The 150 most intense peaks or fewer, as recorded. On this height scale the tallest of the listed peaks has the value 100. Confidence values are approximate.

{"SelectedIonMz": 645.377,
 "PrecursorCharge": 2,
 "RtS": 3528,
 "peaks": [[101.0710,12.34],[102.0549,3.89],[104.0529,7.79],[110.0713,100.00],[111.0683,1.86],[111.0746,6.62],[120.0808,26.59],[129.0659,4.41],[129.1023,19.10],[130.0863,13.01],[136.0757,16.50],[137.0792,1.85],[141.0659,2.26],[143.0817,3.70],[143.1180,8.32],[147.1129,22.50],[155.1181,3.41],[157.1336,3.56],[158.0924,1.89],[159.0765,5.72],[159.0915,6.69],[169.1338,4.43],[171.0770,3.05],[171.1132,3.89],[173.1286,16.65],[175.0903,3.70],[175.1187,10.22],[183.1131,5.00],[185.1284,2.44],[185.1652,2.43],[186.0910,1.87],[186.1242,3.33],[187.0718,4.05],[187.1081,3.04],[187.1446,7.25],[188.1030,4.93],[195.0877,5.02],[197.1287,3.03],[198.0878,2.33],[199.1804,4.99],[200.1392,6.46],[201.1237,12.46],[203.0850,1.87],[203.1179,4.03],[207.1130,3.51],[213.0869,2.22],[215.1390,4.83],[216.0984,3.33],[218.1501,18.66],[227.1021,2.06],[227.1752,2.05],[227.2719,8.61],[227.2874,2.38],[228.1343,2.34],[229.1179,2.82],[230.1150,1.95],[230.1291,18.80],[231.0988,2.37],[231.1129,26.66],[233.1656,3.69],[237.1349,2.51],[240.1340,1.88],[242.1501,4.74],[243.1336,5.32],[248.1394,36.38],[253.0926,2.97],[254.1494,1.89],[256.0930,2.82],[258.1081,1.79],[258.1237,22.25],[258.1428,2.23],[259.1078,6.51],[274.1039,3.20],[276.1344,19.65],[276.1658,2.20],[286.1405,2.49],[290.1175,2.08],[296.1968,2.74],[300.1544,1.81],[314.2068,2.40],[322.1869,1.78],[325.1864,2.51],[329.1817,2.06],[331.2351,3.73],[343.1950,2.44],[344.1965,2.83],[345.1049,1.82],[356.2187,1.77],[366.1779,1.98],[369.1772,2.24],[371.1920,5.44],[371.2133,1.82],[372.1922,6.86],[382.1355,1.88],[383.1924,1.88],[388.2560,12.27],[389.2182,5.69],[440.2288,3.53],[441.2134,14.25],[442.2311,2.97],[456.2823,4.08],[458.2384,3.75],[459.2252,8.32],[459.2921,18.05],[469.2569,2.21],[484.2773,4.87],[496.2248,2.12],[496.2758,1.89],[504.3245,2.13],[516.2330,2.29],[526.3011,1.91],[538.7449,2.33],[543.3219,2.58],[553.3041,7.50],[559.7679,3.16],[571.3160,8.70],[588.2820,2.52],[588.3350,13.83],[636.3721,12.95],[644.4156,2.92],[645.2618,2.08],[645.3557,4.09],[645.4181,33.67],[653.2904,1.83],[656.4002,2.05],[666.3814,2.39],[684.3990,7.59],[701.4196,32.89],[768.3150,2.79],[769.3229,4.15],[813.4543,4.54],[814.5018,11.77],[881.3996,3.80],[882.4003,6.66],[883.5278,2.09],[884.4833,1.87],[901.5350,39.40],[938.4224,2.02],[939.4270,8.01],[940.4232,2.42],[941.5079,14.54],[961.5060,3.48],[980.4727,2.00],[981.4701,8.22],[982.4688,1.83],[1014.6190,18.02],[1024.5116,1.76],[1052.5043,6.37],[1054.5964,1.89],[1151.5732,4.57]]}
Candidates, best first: {"QFISILEAGIAK": "very strong, 99%"}
Elemental formula: C60H100N14O17
Theoretical neutral mass: 1288.7391 Da
Share of listed intensity explained: 47%
Cleavages seen: 10 of 11
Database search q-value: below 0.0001
Precursor neutral mass: 1288.739 Da
Matched peaks: 147.1129 = y1 | 218.1501 = y2 | 331.2351 = y3 | 388.2560 = y4 | 459.2921 = y5 | 588.3350 = y6 | 701.4196 = y7 | 814.5018 = y8 | 901.5350 = y9 | 1014.6190 = y10 | 276.1344 = b2 | 389.2182 = b3 | 129.1023 = y1-H2O | 130.0863 = y1-NH3 | 200.1392 = y2-H2O | 201.1237 = y2-NH3 | 314.2068 = y3-NH3 | 883.5278 = y9-H2O | 258.1237 = b2-H2O | 259.1078 = b2-NH3 | 372.1922 = b3-NH3 | 458.2384 = b4-H2O | 459.2252 = b4-NH3 | 813.4543 = b7-H2O | 884.4833 = b8-H2O | 941.5079 = b9-H2O | 1054.5964 = b10-H2O | 101.0710 = a1 | 248.1394 = a2 | 636.3721 = precursor-H2O(2+) | 129.0659 = internal-AG | 143.1180 = internal-GI-CO | 157.1336 = internal-IA-CO | 171.1132 = internal-GI | 185.1284 = internal-IA | 199.1804 = internal-IL-CO | 215.1390 = internal-LE-CO | 227.1752 = internal-IL | 242.1501 = internal-AGI | 243.1336 = internal-LE | 258.1081 = internal-EAG | 356.2187 = internal-ILE | 371.1920 = internal-LEAG | 102.0549 = imm. E | 120.0808 = imm. F

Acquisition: Protease used: trypsin. MS/MS fragmentation: HCD.